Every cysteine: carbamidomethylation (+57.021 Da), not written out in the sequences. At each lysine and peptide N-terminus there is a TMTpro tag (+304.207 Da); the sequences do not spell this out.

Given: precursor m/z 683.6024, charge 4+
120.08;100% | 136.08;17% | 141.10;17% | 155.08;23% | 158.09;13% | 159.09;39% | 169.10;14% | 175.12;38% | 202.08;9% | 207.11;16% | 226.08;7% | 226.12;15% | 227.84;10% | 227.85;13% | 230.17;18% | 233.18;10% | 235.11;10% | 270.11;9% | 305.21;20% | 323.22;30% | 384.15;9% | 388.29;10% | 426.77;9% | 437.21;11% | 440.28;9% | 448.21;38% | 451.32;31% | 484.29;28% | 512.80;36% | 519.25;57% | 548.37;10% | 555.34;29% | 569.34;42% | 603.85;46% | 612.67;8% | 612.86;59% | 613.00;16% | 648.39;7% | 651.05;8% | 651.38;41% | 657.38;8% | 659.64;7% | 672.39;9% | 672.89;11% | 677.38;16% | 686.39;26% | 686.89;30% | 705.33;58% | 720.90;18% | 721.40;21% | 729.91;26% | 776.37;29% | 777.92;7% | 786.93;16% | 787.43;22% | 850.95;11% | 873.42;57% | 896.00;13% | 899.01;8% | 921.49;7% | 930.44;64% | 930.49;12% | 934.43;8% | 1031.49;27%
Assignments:
mz,ion
175.12,y1
448.21,y4
519.25,y5
705.33,y6
776.37,y7
873.42,y8
437.21,y8 2+
930.44,y9
1031.49,y10
426.77,b2 2+
484.29,b3 2+
512.80,b4 2+
569.34,b5 2+
612.86,b6 2+
686.39,b7 2+
729.91,b8 2+
786.93,b9 2+
850.95,b10 2+
158.09,y1-NH3
603.85,b6-H2O 2+
677.38,b7-H2O 2+
720.90,b8-H2O 2+
777.92,b9-H2O 2+
921.49,b12-NH3 2+
141.10,int PA-CO
155.08,int GP
169.10,int PA
202.08,int SN
207.11,int SF-CO
226.12,int GPA
235.11,int SF
120.08,imm(F)
159.09,imm(W)
305.21,whole tag
686.89,b7 2+ iso1
721.40,b8-H2O 2+ iso1
787.43,b9 2+ iso1
Suggested sequence: KDDGISFSNQTGPAWAGSER - 99%
Modified residues: only the fixed ones | Formula: C106[13C]14H185N29[15N]4O39 | Bond coverage: 16 of 19 | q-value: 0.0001 | Protein's organism: Homo sapiens | Residues the ladder does not order: K1-D2, G17-E19

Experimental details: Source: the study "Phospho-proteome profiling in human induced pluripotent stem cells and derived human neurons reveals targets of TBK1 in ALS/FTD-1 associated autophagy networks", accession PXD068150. The sample was obtained from Homo sapiens. Conditions of this sample: method: TMTpro 18-plex, Orbitrap HCD MS2. Protease used: trypsin. Fragmentation: HCD.